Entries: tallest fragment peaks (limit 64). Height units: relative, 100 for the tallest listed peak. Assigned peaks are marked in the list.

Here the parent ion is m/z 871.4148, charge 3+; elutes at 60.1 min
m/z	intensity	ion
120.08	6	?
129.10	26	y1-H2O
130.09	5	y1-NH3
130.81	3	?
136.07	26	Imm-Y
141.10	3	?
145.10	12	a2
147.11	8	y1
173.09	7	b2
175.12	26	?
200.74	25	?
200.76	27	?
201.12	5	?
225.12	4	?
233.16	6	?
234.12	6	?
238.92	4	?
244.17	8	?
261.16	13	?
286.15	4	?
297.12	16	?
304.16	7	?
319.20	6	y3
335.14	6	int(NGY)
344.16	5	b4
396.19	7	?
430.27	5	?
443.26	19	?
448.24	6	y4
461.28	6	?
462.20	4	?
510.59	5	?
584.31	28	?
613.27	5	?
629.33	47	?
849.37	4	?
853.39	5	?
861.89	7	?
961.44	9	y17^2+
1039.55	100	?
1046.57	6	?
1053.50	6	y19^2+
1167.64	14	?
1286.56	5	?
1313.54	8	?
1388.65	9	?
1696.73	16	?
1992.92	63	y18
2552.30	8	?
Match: TANGYIASETTDVEDVRNEVEATK
Confidence: fairly confident, 90%
Runners-up: n/a
Chemical formula: C108H174N30O45 | Calculated monoisotopic mass: 2611.2249 Da | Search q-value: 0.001 | Protein match: FERM domain-containing protein 5 isoform X1 (LOC727460, A0A7M7SSF6) | Organism: Apis mellifera | Precursor neutral mass: 2611.223 Da | Residues whose order the peaks leave open: T1-A2, N3-G4, S8-V20, A22-T23

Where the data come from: Organism(s): Apis mellifera. Digestion enzyme: trypsin. Acquisition instrument: Q Exactive.